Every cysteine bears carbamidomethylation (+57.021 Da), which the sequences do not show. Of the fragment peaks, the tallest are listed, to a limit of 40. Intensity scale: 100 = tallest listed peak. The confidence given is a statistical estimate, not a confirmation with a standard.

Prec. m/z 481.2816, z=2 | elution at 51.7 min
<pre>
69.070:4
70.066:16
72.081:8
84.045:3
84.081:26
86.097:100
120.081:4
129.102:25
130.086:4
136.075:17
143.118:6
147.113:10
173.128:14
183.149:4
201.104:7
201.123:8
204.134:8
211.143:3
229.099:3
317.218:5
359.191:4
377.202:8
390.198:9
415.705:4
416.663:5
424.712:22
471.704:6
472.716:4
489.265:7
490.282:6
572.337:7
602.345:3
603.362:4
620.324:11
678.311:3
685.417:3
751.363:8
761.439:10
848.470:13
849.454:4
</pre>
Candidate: ISSALITEK (99%)
Modifications: none
Calculated mass: 960.5492 Da
Matched intensity: 56%
Bond coverage: 6 of 8
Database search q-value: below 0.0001
Neutral mass: 960.549 Da
Peak annotations:
* 147.113 = y1
* 377.202 = y3
* 490.282 = y4
* 761.439 = y7
* 848.470 = y8
* 201.123 = b2
* 359.191 = b4
* 129.102 = y1-H2O
* 130.086 = y1-NH3
* 173.128 = a2
* 84.045 = Imm-E-H2O
* 84.081 = Imm-K-NH3
* 86.097 = Imm-L/I

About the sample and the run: Biological source: Bacillus atrophaeus ATCC 9372. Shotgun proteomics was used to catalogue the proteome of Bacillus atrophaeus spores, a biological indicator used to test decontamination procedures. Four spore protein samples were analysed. Proteolysis was carried out with trypsin. Acquired on Q Exactive HF.